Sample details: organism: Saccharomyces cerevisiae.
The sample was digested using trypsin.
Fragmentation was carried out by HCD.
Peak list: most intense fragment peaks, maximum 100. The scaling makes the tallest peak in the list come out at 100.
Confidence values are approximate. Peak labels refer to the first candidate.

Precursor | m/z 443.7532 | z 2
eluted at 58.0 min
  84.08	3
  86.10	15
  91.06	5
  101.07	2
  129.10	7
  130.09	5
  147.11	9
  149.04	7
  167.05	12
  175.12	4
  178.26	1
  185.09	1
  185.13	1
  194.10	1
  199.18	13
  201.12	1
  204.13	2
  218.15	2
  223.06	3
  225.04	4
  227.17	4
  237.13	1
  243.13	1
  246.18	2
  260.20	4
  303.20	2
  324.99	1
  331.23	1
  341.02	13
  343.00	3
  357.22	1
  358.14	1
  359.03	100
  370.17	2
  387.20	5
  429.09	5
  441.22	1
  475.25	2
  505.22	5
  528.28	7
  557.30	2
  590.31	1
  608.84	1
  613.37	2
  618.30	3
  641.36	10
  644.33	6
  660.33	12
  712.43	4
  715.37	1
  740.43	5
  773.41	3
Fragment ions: 147.11 is y1, 204.13 is y2, 303.20 is y3, 475.25 is y5, 660.33 is y7, 773.41 is y8, 227.17 is b2, 129.10 is y1-H2O, 130.09 is y1-NH3, 199.18 is a2, 358.14 is int. GQGD, 84.08 is K-NH3 immonium, 86.10 is L/I immonium, 101.07 is Q immonium
Match: LLGQGDVGK
Probability: 0.99
Bond coverage: 6 of 8; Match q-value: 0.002